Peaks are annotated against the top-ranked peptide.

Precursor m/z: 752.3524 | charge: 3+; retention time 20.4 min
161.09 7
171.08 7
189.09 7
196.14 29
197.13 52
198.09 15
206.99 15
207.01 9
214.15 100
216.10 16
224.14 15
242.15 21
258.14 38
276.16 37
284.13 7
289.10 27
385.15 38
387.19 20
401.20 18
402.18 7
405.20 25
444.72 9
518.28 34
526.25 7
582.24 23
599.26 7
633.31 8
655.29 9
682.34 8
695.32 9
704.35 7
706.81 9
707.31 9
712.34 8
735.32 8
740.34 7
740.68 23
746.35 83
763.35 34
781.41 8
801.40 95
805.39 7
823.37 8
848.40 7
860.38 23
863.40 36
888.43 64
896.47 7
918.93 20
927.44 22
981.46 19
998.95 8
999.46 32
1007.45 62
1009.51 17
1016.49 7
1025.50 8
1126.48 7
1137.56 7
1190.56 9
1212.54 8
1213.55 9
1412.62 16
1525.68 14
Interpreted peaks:
y2 +EK: 276.16
y3 +E: 405.20
y4 +L: 518.28
y5 +D: 633.31
y6 +A: 704.35
y7 +P: 801.40
y7^2+: 401.20
y8 +S: 888.43
y8^2+: 444.72
y9 +Q: 1016.49
y11 +SS: 1190.56
y13 +AE(na): 1412.62
y13^2+: 706.81
y14^2+ +L: 763.35
y16^2+ +SI: 863.40
y17^2+ +Q: 927.44
y18^2+ +C(cam): 1007.45
b2 +QI: 242.15
b3 +C(cam): 402.18
y2-H2O: 258.14
y3-H2O: 387.19
y9-NH3: 999.46
y17-NH3^2+: 918.93
y18-NH3^2+: 998.95
b2-H2O: 224.14
b3-NH3: 385.15
b5-H2O: 599.26
b6-H2O: 712.34
b8-H2O: 896.47
a2: 214.15
prec-H2O^3+: 746.35
int. QS-H2O: 198.09
int. QS: 216.10
int. PAD: 284.13
int. C(cam)Q: 289.10
int. PADLE: 526.25
int. PADLEE: 655.29
y13^2+ M+1: 707.31
Hits:
* QIC(cam)QSILAESSQSPADLEEK and a sodium ion in place of a proton (+21.982 Da), position not fixed by the fragments - 90%
From protein: Ubl carboxyl-terminal hydrolase 18 (USP18, Q9UMW8); Location: 10-29; Species: Homo sapiens

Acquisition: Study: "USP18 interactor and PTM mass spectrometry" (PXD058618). Sample source (organism): Homo sapiens. Sample conditions: strain: HEK293T; material: cells (immunoprecipitate gel band); extract: anti-FLAG immunoprecipitation. Enzyme used for proteolysis: trypsin. Instrument = Q Exactive HF; fragmentation = HCD.